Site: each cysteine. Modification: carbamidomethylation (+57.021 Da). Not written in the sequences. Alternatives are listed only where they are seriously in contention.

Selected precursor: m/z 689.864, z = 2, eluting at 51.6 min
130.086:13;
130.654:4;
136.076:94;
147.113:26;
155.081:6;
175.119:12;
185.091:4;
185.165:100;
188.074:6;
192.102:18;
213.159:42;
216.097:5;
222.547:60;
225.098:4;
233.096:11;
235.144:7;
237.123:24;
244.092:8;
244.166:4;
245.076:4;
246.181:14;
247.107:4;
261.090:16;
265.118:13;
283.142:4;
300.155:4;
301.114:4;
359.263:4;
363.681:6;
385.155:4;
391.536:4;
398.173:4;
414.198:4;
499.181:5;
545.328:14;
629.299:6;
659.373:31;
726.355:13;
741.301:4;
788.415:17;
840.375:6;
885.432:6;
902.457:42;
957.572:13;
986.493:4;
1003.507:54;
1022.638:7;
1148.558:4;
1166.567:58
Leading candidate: LVYTNENGELVK (prob. 99%)
Modifications: none
Share of listed intensity explained: 71%
Backbone bonds with an ion: 9 of 11
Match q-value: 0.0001
Neutral mass: 1377.713 Da
Peak annotations: 147.113 [y1 +K], 246.181 [y2 +V], 359.263 [y3 +L], 545.328 [y5 +GE], 659.373 [y6 +N], 788.415 [y7 +E], 902.457 [y8 +N], 1003.507 [y9 +T], 1166.567 [y10 +Y], 213.159 [b2 +LV], 130.086 [y1-NH3], 885.432 [y8-NH3], 1148.558 [y10-H2O], 185.165 [a2], 216.097 [internal TN], 237.123 [internal YT-CO], 244.092 [internal NE], 247.107 [internal YT-H2O], 265.118 [internal YT], 300.155 [internal GEL], 301.114 [internal ENG], 414.198 [internal NGEL], 136.076 [immonium Y]

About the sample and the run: Sample source (organism): Cajanus cajan. The sample: material: leaf. The enzyme used for digestion was trypsin. MS used: Q Exactive HF.